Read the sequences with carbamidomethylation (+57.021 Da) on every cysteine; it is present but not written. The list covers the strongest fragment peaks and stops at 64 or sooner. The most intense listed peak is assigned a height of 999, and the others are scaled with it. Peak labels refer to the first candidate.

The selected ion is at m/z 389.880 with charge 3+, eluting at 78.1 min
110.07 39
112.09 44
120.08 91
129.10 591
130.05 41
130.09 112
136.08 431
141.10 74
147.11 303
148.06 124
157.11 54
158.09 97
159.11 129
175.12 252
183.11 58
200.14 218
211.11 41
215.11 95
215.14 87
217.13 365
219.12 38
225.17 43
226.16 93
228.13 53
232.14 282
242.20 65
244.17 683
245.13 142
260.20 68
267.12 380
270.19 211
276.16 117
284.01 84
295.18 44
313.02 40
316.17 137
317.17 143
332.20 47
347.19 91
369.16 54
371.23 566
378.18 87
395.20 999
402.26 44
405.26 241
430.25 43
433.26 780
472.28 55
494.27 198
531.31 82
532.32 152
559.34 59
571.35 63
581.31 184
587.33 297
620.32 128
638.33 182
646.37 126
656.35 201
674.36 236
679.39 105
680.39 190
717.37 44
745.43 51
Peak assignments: 112.09 (immonium R-NH3), 136.08 (immonium Y), 157.11 (y1-H2O), 158.09 (y1-NH3), 175.12 (y1), 215.11 (y2-NH3), 217.13 (b3 2+), 232.14 (y2), 242.20 (a2), 270.19 (b2), 378.18 (y3-NH3), 395.20 (y3), 405.26 (a3), 433.26 (b3), 494.27 (y4), 559.34 (a5), 581.31 (y5), 587.33 (b5), 620.32 (y6-H2O), 638.33 (y6), 646.37 (a6), 656.35 (b6-H2O), 674.36 (b6), 717.37 (y7-H2O)
Best match: RLYPGSVYGR, 0.99
PTMs: none
Monoisotopic mass: 1166.6196 Da
Share of listed intensity explained: 51%
Bonds covered: 8 of 9
Protein: Structural maintenance of chromosomes protein 1A (SMC1A, Q14683)
Position in protein: 509-518
Protein's organism: Homo sapiens
Measured neutral mass: 1166.618 Da
Stretches of unproven order: R1-L2

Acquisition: Taxon: Homo sapiens. Protein digestion was performed with trypsin. Dissociation method: HCD.